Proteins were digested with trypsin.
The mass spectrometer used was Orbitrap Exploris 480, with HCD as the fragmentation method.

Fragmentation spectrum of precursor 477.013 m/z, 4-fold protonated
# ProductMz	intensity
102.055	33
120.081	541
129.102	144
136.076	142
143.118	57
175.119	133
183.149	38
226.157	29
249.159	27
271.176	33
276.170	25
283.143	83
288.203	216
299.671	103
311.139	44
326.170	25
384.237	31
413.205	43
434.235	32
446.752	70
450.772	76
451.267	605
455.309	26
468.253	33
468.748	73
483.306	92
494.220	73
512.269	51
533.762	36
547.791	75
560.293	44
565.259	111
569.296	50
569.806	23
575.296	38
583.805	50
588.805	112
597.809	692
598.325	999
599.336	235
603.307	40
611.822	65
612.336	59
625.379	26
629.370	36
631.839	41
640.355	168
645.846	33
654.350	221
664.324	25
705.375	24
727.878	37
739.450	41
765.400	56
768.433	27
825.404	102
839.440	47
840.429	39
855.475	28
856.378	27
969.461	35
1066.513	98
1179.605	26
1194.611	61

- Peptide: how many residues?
  Number of residues: 16.

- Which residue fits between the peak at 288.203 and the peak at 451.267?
  The two peaks differ by 163.064; this matches tyrosine (Y), residue mass 163.063.

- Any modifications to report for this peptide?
  No, there is none to report.

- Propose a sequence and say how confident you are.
  1) KPLDVERDPSGIFYIR [99%]

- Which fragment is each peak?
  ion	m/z
immonium E	102.06
immonium F	120.08
immonium Y	136.08
y1	175.12
b2	226.16
y2-NH3	271.18
int. FY-CO	283.14
y2	288.20
y4 2+	299.67
int. FY	311.14
int. PLD	326.17
y3-NH3	434.24
y3	451.27
b8-H2O 2+	468.25
b8-NH3 2+	468.75
b10-H2O 2+	560.29
b10 2+	569.30
b11-H2O 2+	588.81
b11 2+	597.81
y4	598.33
y10 2+	612.34
b12-NH3 2+	645.85
b12 2+	654.35
b13 2+	727.88
y6	768.43
y14 2+	840.43
y7	855.48
b11	1194.61

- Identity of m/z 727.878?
  Peak at m/z 727.878, assigned b13 2+: the first 13 residues (KPLDVERDPSGIF), charge 2+.